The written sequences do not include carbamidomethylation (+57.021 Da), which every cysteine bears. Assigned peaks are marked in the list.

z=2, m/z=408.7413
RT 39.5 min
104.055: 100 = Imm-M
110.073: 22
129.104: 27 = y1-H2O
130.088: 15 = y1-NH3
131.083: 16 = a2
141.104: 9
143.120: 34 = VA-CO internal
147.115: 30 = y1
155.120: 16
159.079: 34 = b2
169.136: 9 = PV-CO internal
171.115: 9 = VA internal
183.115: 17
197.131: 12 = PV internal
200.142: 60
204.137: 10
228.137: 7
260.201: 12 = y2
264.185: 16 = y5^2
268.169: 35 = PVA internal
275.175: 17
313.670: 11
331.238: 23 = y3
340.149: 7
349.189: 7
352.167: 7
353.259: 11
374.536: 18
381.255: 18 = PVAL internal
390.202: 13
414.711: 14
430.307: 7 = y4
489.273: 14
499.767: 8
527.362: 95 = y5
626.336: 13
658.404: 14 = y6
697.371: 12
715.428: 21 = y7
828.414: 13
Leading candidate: TGMPVALK (99%)
Precursor mass error: +12.9 ppm; Backbone bonds with an ion: 7 of 7; Observed mass: 815.468 Da
Probable second peptide in the scan: NIGIMAHVDAGK (3+, m/z 409.22): y2 (204.137), b2 (228.137), y3 (275.175), y4 (390.202), y5 (489.273), y6 (626.336), y7 (697.371), y8 (828.414)

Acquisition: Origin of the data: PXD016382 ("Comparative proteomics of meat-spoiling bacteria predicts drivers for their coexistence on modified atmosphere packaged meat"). Sample conditions: material: bacterial cells; medium: meat simulation medium; time: exponential growth phase. The digest was prepared with trypsin. Instrument: Q Exactive HF-X, HCD.